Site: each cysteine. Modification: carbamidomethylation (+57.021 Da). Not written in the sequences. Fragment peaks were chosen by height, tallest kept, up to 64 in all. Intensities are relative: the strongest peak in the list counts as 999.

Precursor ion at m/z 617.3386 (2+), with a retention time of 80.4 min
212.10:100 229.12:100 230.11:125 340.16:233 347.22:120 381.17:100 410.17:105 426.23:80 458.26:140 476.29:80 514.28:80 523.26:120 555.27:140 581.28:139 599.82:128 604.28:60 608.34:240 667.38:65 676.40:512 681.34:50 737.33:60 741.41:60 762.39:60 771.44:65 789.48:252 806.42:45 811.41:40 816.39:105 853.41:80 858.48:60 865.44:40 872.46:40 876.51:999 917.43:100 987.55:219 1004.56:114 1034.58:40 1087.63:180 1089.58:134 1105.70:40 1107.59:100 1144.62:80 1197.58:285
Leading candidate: AGTQSLSLESLK
Certainty: 90%
Mods: none
Chemical formula: C52H92N14O20
Calculated monoisotopic mass: 1232.6612 Da
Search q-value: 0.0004
Measured neutral mass: 1232.663 Da
Stretches of unproven order: A1-T3, S7-E9, S10-K12
Assigned peaks:
mz,ion
876.51,y_8+
676.40,y_6+
789.48,y_7+
608.34,precursor-H2O++
340.16,b_4-H2O+
987.55,y_9-NH3+
1087.63,y_10-H2O+
458.26,y_4-H2O+
230.11,b_3+
347.22,y_3+
1004.56,y_9+
212.10,b_3-H2O+
1144.62,y_11-H2O+
858.48,y_8-H2O+

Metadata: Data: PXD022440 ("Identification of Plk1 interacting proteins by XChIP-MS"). The specimen is from Xenopus laevis. Formaldehyde cross-linked nuclei, sonication, immunoprecipitation with anti-Plk1 or pre-immune serum on protein A Sepharose, short SDS-PAGE, in-gel trypsin digestion; nanoRSLC C18 75 cm, 180 min gradient, TripleTOF 4600, DDA top 20 CID. Recorded for this sample: material: chromatin immunoprecipitate from sperm nuclei replicated in egg extract; extract: formaldehyde cross-linked chromatin immunoprecipitation, in-gel tryptic digest. enzyme=trypsin. Instrument: TripleTOF 4600.